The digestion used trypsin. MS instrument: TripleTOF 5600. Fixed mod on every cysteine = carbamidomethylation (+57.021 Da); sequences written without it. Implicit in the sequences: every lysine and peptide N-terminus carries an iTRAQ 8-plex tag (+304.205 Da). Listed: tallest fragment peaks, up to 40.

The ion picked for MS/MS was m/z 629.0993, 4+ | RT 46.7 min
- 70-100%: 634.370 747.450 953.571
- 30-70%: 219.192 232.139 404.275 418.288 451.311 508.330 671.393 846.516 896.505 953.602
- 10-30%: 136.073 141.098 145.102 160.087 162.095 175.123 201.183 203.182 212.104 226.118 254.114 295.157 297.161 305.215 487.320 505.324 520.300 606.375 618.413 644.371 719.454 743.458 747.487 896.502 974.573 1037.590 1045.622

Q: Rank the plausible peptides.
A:
1. LSELVQAVSDPSSPQYGK (very strong, 99%)

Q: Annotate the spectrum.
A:
mz,ion
136.073,immonium Y
226.118,internal PQ
418.288,b1
451.311,y1
487.320,b2-H2O
505.324,b2
508.330,y2
606.375,a3
634.370,b3
671.393,y3
719.454,a4
747.450,b4
846.516,b5
896.505,y5
974.573,b6
1045.622,b7

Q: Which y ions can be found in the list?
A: y1, y2, y3 and y5.

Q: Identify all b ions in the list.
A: b1, b2, b3, b4, b5, b6 and b7.

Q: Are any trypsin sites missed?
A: None present.